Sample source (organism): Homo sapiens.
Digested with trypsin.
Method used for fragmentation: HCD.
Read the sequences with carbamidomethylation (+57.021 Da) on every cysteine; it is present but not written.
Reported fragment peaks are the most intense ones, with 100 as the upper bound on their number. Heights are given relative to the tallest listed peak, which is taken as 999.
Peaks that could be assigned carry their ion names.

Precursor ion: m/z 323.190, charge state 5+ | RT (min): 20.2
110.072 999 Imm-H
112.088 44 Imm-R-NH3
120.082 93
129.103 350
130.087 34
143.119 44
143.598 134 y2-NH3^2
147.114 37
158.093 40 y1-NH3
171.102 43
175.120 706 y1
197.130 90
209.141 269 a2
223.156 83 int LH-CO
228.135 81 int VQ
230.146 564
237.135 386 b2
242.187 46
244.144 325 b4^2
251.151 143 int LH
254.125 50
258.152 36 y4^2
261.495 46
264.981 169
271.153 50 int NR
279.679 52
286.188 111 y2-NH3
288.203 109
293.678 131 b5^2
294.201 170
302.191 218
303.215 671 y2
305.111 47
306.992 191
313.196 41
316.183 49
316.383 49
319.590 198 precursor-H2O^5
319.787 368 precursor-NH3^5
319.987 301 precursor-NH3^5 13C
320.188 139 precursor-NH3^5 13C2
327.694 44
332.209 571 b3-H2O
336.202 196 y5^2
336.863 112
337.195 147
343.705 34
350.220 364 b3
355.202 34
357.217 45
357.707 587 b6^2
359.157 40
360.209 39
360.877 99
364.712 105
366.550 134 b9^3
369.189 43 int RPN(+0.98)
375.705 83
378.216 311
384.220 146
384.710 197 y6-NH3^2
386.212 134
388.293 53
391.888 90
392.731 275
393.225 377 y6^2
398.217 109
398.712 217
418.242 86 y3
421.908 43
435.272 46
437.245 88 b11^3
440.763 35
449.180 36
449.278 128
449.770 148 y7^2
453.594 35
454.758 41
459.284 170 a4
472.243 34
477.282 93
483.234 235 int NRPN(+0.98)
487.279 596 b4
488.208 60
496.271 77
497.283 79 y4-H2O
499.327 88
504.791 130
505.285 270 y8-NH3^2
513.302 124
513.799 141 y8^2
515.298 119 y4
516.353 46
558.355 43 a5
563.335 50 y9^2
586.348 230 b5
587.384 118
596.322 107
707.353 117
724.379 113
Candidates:
1. HVLHVQLNRPN(+0.98)KR [0.99]
Modified residues: deamidation on N11 | Calculated monoisotopic mass: 1610.9117 Da | Protein: Delta(3,5)-Delta(2,4)-dienoyl-CoA isomerase, mitochondrial (ECH1, Q13011) | Protein positions: 66-78 | Organism: Homo sapiens | Residues whose order the peaks leave open: H1-V2